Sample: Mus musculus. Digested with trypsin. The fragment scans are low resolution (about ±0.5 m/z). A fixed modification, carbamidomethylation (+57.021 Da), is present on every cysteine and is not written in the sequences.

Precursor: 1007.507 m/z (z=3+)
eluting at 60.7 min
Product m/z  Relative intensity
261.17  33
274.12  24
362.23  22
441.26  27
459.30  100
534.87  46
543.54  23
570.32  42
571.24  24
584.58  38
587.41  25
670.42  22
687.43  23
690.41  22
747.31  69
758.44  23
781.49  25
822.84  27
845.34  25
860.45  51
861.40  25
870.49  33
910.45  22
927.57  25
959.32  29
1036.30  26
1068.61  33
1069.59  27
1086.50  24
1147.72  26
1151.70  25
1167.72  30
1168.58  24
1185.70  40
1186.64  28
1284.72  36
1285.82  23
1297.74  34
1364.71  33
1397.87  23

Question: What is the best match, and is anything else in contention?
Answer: {"ITTVFSHAQTVVLCVGCSTVLCQPTGGK": "99%"}

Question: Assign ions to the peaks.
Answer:
ion	m/z
y3	261.17
y4	362.23
y5-18	441.26
y5	459.30
y6-17	570.32
y6	587.41
y7	747.31
a7	758.44
y8	860.45
y8 iso1	861.40
b10-18	1068.61
b10	1086.50
y11	1147.72
b11-18	1167.72
b11-18 iso1	1168.58
b11	1185.70
b12	1284.72
b12 iso1	1285.82
y13	1364.71
b13	1397.87

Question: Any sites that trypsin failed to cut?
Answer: None.

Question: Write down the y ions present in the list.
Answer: y3, y4, y5, y6, y7, y8, y11 and y13.